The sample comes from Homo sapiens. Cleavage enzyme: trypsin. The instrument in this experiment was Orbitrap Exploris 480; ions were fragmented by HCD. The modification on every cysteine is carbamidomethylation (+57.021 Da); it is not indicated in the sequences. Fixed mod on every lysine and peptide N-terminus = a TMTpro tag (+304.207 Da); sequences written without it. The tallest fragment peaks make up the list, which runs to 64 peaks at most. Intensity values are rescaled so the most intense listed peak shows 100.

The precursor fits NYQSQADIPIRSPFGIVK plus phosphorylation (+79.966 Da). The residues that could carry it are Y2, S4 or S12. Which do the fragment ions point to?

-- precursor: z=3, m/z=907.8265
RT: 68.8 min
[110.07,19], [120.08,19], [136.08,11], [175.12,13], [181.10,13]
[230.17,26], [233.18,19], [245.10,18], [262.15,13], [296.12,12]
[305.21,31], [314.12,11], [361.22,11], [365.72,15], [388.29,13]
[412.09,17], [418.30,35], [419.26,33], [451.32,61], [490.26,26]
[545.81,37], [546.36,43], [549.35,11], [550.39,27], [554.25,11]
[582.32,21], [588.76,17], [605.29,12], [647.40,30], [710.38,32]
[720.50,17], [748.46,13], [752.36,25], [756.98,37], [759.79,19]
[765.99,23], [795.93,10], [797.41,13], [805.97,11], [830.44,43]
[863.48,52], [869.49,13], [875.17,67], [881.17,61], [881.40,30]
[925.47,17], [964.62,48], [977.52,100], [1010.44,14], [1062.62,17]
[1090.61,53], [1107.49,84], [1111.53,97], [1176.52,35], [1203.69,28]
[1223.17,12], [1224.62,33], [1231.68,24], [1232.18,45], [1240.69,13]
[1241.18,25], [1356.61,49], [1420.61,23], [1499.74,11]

Placement on S12 fits y(12)^2+ at 863.48, b(7) at 1111.53 and b(8) at 1224.62; placement on S4 does not. With the modification on S12 there is a fit to y(12)^2+ at 863.48, b(7) at 1111.53 and b(8) at 1224.62; with it on Y2 there is not. Site = S12; peptide = NYQSQADIPIRS[Phospho]PFGIVK.

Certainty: 99%
Peaks accounted for: imm(F) = 120.08, imm(Y) = 136.08, tag ion = 305.21, b(1) = 419.26, y(1) = 451.32, y(2) = 550.39, b(2) = 582.32, b(3) = 710.38, y(4) = 720.50, y(11)-H3PO4^2+ = 756.98, b(11)^2+ = 795.93, b(4) = 797.41, y(11)^2+ = 805.97, b(12)-H3PO4^2+ = 830.44, y(12)^2+ = 863.48, prec-H3PO4^3+ = 875.17, b(5) = 925.47, y(6) = 964.62, b(7) = 1111.53, b(8) = 1224.62